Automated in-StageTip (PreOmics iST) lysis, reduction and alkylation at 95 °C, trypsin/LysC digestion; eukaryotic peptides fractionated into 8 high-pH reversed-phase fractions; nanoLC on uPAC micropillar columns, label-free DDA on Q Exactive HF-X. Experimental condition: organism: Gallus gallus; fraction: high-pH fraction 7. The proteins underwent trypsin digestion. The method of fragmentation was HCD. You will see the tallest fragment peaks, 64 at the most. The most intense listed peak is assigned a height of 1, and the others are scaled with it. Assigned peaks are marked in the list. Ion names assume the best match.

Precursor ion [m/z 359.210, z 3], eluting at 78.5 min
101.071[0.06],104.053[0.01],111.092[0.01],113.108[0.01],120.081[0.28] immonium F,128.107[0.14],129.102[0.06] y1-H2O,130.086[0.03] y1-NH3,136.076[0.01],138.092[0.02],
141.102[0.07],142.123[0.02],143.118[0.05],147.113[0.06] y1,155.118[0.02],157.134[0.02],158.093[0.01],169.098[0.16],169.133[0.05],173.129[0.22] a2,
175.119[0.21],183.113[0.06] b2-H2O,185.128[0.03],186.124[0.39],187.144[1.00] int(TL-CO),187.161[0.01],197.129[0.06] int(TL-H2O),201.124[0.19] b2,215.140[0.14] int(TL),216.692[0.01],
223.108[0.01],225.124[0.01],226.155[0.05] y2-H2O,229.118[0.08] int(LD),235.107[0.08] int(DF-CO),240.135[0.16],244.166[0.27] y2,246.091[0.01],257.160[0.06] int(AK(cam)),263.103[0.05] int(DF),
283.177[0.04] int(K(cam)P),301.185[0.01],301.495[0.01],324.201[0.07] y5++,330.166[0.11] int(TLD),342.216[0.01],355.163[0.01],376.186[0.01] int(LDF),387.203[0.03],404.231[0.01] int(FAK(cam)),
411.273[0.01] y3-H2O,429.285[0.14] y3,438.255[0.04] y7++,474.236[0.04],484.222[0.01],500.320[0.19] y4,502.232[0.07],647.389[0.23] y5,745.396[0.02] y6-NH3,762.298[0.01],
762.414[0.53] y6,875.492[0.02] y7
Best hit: VTLDFAK(cam)PK 75%